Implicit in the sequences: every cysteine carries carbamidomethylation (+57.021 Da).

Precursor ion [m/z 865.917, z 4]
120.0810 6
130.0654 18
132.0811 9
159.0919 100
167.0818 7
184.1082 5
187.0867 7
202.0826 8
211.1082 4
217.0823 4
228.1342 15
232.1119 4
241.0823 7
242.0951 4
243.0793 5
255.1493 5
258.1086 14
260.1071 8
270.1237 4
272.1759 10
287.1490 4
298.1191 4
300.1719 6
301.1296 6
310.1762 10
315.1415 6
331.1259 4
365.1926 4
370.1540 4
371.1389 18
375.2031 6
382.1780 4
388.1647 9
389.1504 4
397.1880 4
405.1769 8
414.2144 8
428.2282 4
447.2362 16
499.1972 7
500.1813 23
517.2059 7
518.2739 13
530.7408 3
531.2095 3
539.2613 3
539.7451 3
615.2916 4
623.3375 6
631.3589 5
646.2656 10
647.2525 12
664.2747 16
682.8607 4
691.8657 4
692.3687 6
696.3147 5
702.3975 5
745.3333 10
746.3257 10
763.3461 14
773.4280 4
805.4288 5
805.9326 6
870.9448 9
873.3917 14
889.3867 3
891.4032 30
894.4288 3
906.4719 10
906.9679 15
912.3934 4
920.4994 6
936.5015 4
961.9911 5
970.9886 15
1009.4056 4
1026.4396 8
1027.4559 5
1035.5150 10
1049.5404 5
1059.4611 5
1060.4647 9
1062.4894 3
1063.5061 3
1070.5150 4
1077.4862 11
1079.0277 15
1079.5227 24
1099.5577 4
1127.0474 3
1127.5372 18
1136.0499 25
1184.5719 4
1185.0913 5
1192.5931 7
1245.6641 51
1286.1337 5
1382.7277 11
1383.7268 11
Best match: QMQEFVQWLNSEEAMNLHPVEFAALAHYK (confidence 0.99)
PTMs: none; Calculated mass: 3459.6380 Da; Explained intensity: 82%; From protein: Protein adenylyltransferase FICD (FICD, Q9BVA6); Residues the ladder does not order: Q1-M2, N16-L17, P19-V20, Y28-K29
Peak assignments: y2 310.1762, y3 447.2362, y4 518.2739, y5 631.3589, y6 702.3975, y7 773.4280, y8 920.4994, y9 1049.5404, y11 1245.6641, y11++ 623.3375, y12 1382.7277, y12++ 691.8657, y14++ 805.4288, y15++ 870.9448, y16++ 906.4719, y17++ 970.9886, y18++ 1035.5150, y19++ 1079.0277, y20++ 1136.0499, y21++ 1192.5931, b2 260.1071, b3 388.1647, b4 517.2059, b5 664.2747, b6 763.3461, b7 891.4032, b8 1077.4862, y12-H2O++ 682.8607, y17-H2O++ 961.9911, y19-NH3++ 1070.5150, y20-H2O++ 1127.0474, y20-NH3++ 1127.5372, b2-H2O 242.0951, b2-NH3 243.0793, b3-H2O 370.1540, b3-NH3 371.1389, b4-H2O 499.1972, b4-NH3 500.1813, b5-H2O 646.2656, b5-NH3 647.2525, b6-H2O 745.3333, b6-NH3 746.3257, b7-H2O 873.3917, b8-H2O 1059.4611, b8-NH3 1060.4647, a2 232.1119, int NS 202.0826, int SE 217.0823, int VQ 228.1342, int QE 258.1086, int WL-CO 272.1759, int WL 300.1719, int HY 301.1296, int NSE 331.1259, int NLH 365.1926, int FVQ 375.2031, int MQE 389.1504, int QEF 405.1769, int VQW 414.2144, int QWL 428.2282, imm(F) 120.0810, imm(W) 159.0919, y12++ isotope 692.3687, y14++ isotope 805.9326, y16++ isotope 906.9679, y19++ isotope 1079.5227, y12 isotope 1383.7268

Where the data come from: The sample is from Homo sapiens. Digested with trypsin. MS/MS fragmentation: HCD.